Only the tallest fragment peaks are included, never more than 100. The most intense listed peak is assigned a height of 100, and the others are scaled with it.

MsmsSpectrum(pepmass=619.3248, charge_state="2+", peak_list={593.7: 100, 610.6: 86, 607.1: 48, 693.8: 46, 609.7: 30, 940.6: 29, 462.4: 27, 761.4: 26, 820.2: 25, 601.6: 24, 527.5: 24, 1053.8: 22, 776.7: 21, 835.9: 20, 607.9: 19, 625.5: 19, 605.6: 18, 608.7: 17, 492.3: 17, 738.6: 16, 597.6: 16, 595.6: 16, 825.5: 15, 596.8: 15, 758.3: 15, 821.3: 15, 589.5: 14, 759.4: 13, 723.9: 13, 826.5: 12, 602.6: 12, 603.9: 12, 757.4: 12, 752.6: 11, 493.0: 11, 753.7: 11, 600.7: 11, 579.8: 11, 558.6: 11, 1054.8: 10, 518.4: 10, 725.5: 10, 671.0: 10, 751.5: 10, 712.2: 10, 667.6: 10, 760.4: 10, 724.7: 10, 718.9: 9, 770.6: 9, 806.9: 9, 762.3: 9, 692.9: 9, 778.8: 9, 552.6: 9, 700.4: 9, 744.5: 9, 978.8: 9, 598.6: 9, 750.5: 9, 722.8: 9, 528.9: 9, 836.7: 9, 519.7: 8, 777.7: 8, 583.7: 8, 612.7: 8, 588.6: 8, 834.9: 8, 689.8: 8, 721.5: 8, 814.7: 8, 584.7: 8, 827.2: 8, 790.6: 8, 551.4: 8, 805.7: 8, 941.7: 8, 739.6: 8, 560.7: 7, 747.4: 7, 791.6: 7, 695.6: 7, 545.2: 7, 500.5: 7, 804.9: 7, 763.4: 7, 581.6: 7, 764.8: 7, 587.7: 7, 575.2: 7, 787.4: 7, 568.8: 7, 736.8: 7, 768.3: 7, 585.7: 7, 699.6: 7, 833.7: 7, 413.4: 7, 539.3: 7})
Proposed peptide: ALLDSLYGTER (99%)
Mods: none
Formula: C54H88N14O19
Calculated monoisotopic mass: 1236.6350 Da
Precursor error: +0.0 ppm
Backbone bonds with an ion: 7 of 10
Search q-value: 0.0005
Neutral mass: 1236.635 Da
Order not shown by the fragments: A1-L2, T9-R11
Peak annotations: {"y4": 462.4, "y5": 625.5, "y7": 825.5, "y8": 940.6, "y9": 1053.8, "b4": 413.4, "b5": 500.5, "b7": 776.7, "b8": 833.7, "y6-NH3": 721.5, "prec-H2O^2": 610.6, "b7+i": 777.7, "y8+i": 941.7, "y9+i": 1054.8}

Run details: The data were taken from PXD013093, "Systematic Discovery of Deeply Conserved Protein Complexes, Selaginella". The sample derives from Selaginella moellendorffii. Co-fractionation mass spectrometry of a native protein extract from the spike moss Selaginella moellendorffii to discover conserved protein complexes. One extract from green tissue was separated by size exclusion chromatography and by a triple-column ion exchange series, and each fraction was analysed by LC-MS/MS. Recorded for this sample: run type: fraction series; material: green tissue; extract: native protein extract, size exclusion chromatography; fraction: SEC fraction 23. Proteins were subjected to digestion with trypsin. Tandem mass spectra were obtained on Orbitrap Fusion Lumos. Fragment masses are of low resolution, good to about 0.5 m/z.